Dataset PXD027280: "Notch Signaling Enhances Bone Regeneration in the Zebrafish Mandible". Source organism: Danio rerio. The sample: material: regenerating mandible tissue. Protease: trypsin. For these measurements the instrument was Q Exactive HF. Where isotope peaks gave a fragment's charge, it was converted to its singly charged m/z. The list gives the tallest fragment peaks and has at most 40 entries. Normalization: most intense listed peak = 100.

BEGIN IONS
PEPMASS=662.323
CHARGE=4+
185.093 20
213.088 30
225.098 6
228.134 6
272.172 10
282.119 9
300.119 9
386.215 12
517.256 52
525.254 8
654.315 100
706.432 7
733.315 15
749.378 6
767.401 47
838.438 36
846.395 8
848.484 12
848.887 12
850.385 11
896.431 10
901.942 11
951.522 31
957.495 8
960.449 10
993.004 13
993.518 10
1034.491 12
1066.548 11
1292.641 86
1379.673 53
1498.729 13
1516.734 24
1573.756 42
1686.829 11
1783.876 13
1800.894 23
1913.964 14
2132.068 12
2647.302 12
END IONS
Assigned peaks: 272.172 is y2, 386.215 is y3, 517.256 is y4, 654.315 is y5, 767.401 is y6, 838.438 is y7, 951.522 is y8, 1066.548 is y9, 1292.641 is y11, 1379.673 is y12, 1516.734 is y13, 1573.756 is y14, 525.254 is y14(3+), 1686.829 is y15, 1800.894 is y16, 1913.964 is y17, 957.495 is y17(2+), 993.004 is y18(2+), 2132.068 is y19, 749.378 is y20(3+), 213.088 is b2, 300.119 is b3, 733.315 is b7, 846.395 is b8, 960.449 is b9, 1498.729 is y13-18, 185.093 is a2, 225.098 is int(HS), 228.134 is int(IN), 282.119 is int(GHS)
Rank 1: PDSTNFAINIGHSPEDIALHMNPR (0.99)
Backbone bonds with an ion: 20 of 23 | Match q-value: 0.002 | Source protein: Galectin (lgals2a, Q6TGN5) | Residues the ladder does not order: P1-D2, P14-E15, P23-R24